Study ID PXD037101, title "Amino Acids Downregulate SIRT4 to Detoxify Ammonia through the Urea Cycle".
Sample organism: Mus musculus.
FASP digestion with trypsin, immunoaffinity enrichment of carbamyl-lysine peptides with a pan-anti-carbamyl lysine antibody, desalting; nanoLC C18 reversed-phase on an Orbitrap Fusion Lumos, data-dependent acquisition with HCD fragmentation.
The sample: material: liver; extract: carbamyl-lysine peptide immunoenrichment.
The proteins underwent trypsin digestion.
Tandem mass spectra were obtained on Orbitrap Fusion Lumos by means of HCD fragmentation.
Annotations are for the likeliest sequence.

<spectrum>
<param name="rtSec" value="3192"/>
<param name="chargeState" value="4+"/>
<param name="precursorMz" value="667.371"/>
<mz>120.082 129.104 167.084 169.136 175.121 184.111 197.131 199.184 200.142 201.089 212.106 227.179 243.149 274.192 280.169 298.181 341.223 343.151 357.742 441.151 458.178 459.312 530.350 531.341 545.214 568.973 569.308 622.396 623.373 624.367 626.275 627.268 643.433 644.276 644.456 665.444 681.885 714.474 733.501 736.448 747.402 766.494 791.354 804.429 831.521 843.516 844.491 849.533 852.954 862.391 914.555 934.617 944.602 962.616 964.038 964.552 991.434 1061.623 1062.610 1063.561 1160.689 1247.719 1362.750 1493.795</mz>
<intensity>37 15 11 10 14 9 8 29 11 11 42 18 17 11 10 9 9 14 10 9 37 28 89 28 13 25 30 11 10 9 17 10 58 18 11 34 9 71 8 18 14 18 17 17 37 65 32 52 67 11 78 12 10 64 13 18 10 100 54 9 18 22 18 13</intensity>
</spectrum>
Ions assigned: 175.121 y1 +R, 274.192 y2 +V, 459.312 y3 +K(cam), 530.350 y4 +A, 643.433 y5 +I, 714.474 y6 +A, 357.742 y6²⁺, 843.516 y7 +E, 914.555 y8 +A, 1061.623 y9 +F, 1160.689 y10 +V, 1247.719 y11 +S, 624.367 y11²⁺, 1362.750 y12 +D, 681.885 y12²⁺, 1493.795 y13 +M, 747.402 y13²⁺, 804.429 y14²⁺ +N, 852.954 y15²⁺ +P, 568.973 y15³⁺, 227.179 b2 +IL, 341.223 b3 +N, 665.444 b6 +KPV, 849.533 b8 +PS, 962.616 b9 +L, 831.521 b8-H2O, 944.602 b9-H2O, 199.184 a2, 934.617 a9, 169.136 int PV-CO, 184.111 int PN-CO, 197.131 int PV, 201.089 int AE, 212.106 int PN, 243.149 int NK, 280.169 int PSL-H2O, 298.181 int PSL, 343.151 int PNM, 458.178 int PNMD, 545.214 int PNMDS, 644.276 int PNMDSV, 120.082 immonium F, 569.308 y15³⁺ 13C
Assignment: ILNKPVPSLPNMDSVFAEAIAK(cam)VR (prob. 90%)
Monoisotopic mass: 2665.4625 Da | Explained intensity: 79% | Cleavages seen: 19 of 23 | Stretches of unproven order: K4-V6, P7-S8